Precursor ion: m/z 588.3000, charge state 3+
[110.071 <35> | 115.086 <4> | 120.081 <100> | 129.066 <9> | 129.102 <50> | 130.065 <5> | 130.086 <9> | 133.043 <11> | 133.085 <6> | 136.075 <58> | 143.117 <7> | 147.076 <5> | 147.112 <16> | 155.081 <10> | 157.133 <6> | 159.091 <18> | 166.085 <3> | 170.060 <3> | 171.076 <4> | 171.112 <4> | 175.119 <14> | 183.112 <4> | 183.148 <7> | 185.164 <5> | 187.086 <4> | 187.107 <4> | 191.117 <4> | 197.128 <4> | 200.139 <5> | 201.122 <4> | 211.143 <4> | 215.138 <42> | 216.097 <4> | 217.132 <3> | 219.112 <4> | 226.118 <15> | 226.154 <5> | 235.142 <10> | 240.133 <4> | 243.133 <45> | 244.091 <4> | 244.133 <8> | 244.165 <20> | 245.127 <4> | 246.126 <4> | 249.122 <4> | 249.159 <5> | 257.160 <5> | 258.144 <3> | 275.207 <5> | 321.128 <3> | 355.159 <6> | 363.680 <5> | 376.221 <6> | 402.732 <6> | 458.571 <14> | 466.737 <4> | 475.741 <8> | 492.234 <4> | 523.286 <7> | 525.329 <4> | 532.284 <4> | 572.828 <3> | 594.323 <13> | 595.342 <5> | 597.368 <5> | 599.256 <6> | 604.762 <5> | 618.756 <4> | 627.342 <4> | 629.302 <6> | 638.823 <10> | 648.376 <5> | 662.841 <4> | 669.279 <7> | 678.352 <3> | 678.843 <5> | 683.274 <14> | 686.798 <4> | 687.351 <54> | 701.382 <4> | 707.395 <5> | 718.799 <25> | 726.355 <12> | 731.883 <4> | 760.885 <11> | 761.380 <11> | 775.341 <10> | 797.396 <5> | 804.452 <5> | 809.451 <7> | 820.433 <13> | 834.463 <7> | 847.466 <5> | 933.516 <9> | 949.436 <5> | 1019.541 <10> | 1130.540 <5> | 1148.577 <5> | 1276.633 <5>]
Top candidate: LEFPGAEGQWTRFPK
Reliability: 0.99
Theoretical neutral mass: 1761.8839 Da
Error: -3.2 ppm
Intensity explained: 48%
From protein: Neurexin-1 (NRXN1, Q9ULB1)
Residues: 31-45
Taxon: Homo sapiens
Residues whose order the peaks leave open: L1-E2, G5-A6, G8-Q9, T11-F13
Peak labels: {"imm. F": 120.081, "y1-H2O": 129.102, "y1-NH3": 130.086, "y1": 147.112, "imm. W": 159.091, "a2": 215.138, "internal PGA": 226.118, "y2-H2O": 226.154, "b2": 243.133, "y2": 244.165, "internal PGAE": 355.159, "y12+++": 458.571, "y11++": 638.823, "y5": 648.376, "y12-H2O++": 678.352, "y12-NH3++": 678.843, "y12++": 687.351, "b7-H2O": 726.355, "y13++": 760.885, "y13++ 13C": 761.380, "y6": 834.463, "y8": 1019.541, "y9": 1148.577, "y11": 1276.633}

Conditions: Sample: Homo sapiens. Sample conditions: material: urine; clinical group: healthy; extract: protein fraction (ultrafiltration retentate, digested); fraction: fraction 7-9; method: LC-MS/MS, Q Exactive. The fragmentation method was HCD.